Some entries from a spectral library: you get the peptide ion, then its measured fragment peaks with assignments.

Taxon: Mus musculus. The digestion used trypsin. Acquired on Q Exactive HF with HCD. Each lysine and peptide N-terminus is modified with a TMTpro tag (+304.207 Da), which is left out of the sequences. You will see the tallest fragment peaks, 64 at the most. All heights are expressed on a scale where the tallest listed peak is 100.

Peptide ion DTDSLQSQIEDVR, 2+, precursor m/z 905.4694
155.244,3
158.668,3
175.120,27 <y1>
178.644,3
212.364,3
230.171,6
232.179,3
234.290,3
257.162,8 <y2-NH3>
273.702,3
274.189,100 <y2>
275.015,3
302.821,19
313.268,3
337.292,3
354.970,11
354.981,5
355.815,3
365.114,3
380.521,3
389.217,10 <y3>
420.244,18 <b1>
434.739,3
451.321,4
503.296,8
636.321,14 <b3>
723.353,18 <b4>
741.588,4
800.279,4
836.439,7 <b5>
846.436,6 <y7>
896.997,3
957.469,4 <y8-NH3>
964.497,6 <b6>
1174.611,42 <y10>
1179.588,4 <b8>
1275.810,4
1334.674,3
1390.689,40 <y12>
1419.907,15
1488.131,3
1536.746,4 <b11>
1623.787,4
1635.780,4
1636.787,5
1648.788,7
1649.786,19
1652.795,7
1653.801,15
1654.805,25
Conf.: 99%

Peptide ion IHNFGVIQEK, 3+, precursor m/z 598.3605
110.072,40 <imm(H)>
120.081,9 <imm(F)>
136.076,4
156.077,4
175.119,9
195.077,2
230.171,12
232.177,2
233.181,4
234.124,3 <int NF-CO>
242.151,4 <int IQ>
252.110,2 <int HN>
262.119,7 <int NF>
264.186,2
278.183,39 <b2²⁺>
286.696,2
305.215,17 <intact tag>
311.699,5
319.141,10 <int NFG>
326.200,6 <b3-H2O²⁺>
334.703,5
335.205,73 <b3²⁺>
345.710,7 <y3-H2O²⁺>
355.927,2
355.938,2
385.737,2
386.229,7
388.289,7
390.304,11 <a1>
394.742,17
408.739,21 <b4²⁺>
414.739,5
418.299,46 <b1>
428.736,13 <b5-NH3²⁺>
436.750,6
437.250,100 <b5²⁺>
451.321,33 <y1>
464.274,8
472.787,19
486.785,12 <b6²⁺>
495.772,5
510.777,18
527.363,9 <a2>
540.792,11
555.359,33 <b2>
562.354,4 <y2-H2O>
572.387,2
580.364,25 <y2>
666.433,2
669.402,13 <b3>
690.413,5 <y3-H2O>
691.397,15 <y3-NH3>
708.423,21 <y3>
717.412,5
788.478,2 <a4>
816.471,2 <b4>
821.509,16 <y4>
873.495,9 <b5>
944.568,2 <a6>
972.561,5 <b6>
977.600,5 <y6>
1410.383,2
1423.697,2
1423.783,2
Conf.: 99%

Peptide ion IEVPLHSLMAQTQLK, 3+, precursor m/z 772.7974
100.938,17
105.281,21
110.072,89 <imm(H)>
136.076,18
152.646,17
159.298,17
159.692,17
223.884,17
229.757,17
282.710,20 <y2²⁺>
302.821,38
329.423,18
354.844,100
366.179,18
383.301,22
416.222,22
430.543,23
451.322,42 <y1>
497.309,34 <b6²⁺>
531.820,92 <b7-H2O²⁺>
533.830,19
540.825,96 <b7²⁺>
544.478,20
548.377,30
560.956,20
646.413,87 <b3>
707.897,40
793.517,24 <y4>
834.146,22
856.552,86 <b5>
900.224,20
960.414,20
987.802,24
1248.415,22
1398.524,23
1419.347,89
1973.772,22
2148.798,25
2351.393,27
Conf.: 99%

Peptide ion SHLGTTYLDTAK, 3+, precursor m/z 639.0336
110.072,30 <imm(H)>
120.082,4
136.076,28 <imm(Y)>
185.093,7
224.104,7
230.171,29
233.181,10
237.124,12 <int TY-CO>
249.161,7
251.160,29
265.120,4 <int TY>
265.157,42 <b2²⁺>
305.215,26 <intact tag>
321.210,40
321.699,28 <b3²⁺>
348.157,4
350.210,54 <b4²⁺>
377.732,8
378.722,9
386.738,4
388.288,13
391.729,59 <b5-H2O²⁺>
392.249,24 <b1>
400.734,16 <b5²⁺>
406.243,4
420.240,23
428.256,4
429.246,19
432.747,7
433.248,98
437.262,11
441.753,6
442.254,82 <b6-H2O²⁺>
451.258,24 <b6²⁺>
451.322,92 <y1>
496.780,10
500.782,10
501.314,14 <a2>
509.788,7
511.297,11 <b2-H2O>
518.794,10
522.359,43 <y2>
523.786,8 <b7-H2O²⁺>
524.288,8 <b7-H2O²⁺ iso1>
529.308,100 <b2>
551.285,13
614.224,4
614.399,7 <a3>
623.408,44 <y3>
642.393,27 <b3>
699.412,12 <b4>
720.425,8 <y4-H2O>
726.449,7
736.457,7
738.435,53 <y4>
826.415,7
851.521,21 <y5>
883.500,4 <b6-H2O>
1116.593,4
1117.590,4
1119.604,4
1120.603,14
1121.607,17
1422.599,7
Conf.: 99%

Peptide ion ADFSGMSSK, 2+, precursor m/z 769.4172
109.737,3
113.970,2
173.150,4
175.157,4
184.084,3
193.069,3
230.171,54
233.181,14
248.744,3
269.345,3
271.745,3
276.177,3
283.145,3
305.215,30 <intact tag>
323.557,3
328.040,3
348.258,12 <a1>
352.216,3
353.952,3
355.791,4
355.804,4
370.802,3
376.252,35 <b1>
388.289,13
434.211,3
443.662,3
451.322,30 <y1>
490.278,4
491.281,100 <b2>
520.345,4 <y2-H2O>
538.355,20 <y2>
610.355,11 <a3>
625.387,39 <y3>
638.349,25 <b3>
697.389,4 <a4>
711.404,3
725.382,24 <b4>
740.746,3
756.429,15 <y4>
782.404,39 <b5>
813.450,26 <y5>
837.451,4
885.449,11 <a6>
900.484,30 <y6>
913.447,29 <b6>
1000.478,17 <b7>
1047.551,33 <y7>
1059.514,4 <a8>
1087.512,10 <b8>
1105.517,13
1162.579,13 <y8>
1233.614,14
1240.229,4
1308.658,16
1359.663,4
1360.677,4
1362.672,4
1375.697,4
1376.692,21
1380.701,35
1381.703,37
1382.707,46
1423.148,5
1423.243,5
Conf.: 99%